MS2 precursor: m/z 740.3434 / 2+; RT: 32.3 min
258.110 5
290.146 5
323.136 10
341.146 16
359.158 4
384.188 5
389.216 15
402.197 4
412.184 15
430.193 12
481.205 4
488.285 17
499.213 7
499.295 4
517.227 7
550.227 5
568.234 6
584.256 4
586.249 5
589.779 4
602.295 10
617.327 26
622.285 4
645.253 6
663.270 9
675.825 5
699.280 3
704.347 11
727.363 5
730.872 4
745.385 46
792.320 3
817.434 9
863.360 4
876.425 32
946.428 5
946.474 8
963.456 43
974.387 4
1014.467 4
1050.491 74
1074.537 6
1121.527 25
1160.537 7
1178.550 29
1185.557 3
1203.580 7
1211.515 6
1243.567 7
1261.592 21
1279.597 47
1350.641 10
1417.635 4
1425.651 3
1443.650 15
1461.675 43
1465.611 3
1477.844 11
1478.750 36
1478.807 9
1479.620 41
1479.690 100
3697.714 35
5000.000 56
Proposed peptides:
1) EATGASSMQEVVDR [confident]
Modified residues: none
Molecular formula: C58H98N18O25S
Theoretical neutral mass: 1478.6671 Da
Matched intensity: 50%
Protein: ODAD1 central coiled coil region domain-containing protein (BJG266_LOCUS43786, A0A815U5K1)
Interpreted peaks: 1050.491 y9; 1279.597 y12; 745.385 y6; 963.456 y8; 876.425 y7; 1178.550 y11; 617.327 y5; 1121.527 y10; 1261.592 y12-H2O; 488.285 y4; 341.146 b4-H2O; 412.184 b5-H2O; 389.216 y3; 430.193 b5; 1350.641 y13; 517.227 b6; 1160.537 y11-H2O; 499.213 b6-H2O; 290.146 y2; 586.249 b7-H2O; 675.825 y13 2+; 258.110 QE internal; 946.428 y8-NH3; 863.360 b9; 359.158 b4; 402.197 a5; 589.779 y11 2+; 974.387 b10-H2O

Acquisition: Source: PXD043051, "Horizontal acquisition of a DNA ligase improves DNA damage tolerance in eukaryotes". Species: Adineta vaga. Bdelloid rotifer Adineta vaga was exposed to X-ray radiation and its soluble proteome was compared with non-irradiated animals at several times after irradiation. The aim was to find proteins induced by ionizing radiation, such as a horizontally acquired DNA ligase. Sample details: material: whole animal soluble protein extract. The protein sample was treated with trypsin for digestion. Recorded on timsTOF Pro.